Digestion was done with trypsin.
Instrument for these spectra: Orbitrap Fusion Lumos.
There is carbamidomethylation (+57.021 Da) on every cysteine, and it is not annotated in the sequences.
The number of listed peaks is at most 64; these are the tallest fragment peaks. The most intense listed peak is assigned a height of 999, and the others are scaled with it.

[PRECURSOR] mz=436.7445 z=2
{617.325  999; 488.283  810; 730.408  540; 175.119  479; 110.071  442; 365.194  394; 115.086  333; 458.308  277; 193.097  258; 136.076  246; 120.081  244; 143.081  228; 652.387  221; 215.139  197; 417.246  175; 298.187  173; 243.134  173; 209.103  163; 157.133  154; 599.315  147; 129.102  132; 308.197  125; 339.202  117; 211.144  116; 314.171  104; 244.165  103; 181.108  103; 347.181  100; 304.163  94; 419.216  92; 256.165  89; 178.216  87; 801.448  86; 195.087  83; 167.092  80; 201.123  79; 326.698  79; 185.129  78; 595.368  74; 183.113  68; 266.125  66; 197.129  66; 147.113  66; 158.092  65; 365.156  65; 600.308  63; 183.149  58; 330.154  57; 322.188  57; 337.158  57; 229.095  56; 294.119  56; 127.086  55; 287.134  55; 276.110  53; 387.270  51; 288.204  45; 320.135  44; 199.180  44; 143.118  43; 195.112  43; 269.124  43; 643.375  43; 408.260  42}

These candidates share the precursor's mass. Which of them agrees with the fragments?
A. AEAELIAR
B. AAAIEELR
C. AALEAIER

Select C (AALEAIER). A count of matched b and y ions gives 2 for A, 6 for B and 9 for C.

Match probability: 0.99
Annotation:
mz,ion
175.119,y1
304.163,y2
417.246,y3
488.283,y4
617.325,y5
730.408,y6
801.448,y7
143.081,b2
256.165,b3
158.092,y1-NH3
287.134,y2-NH3
599.315,y5-H2O
115.086,a2
157.133,internal AL-CO
185.129,internal AL
215.139,internal LE-CO
243.134,internal LE
314.171,internal ALE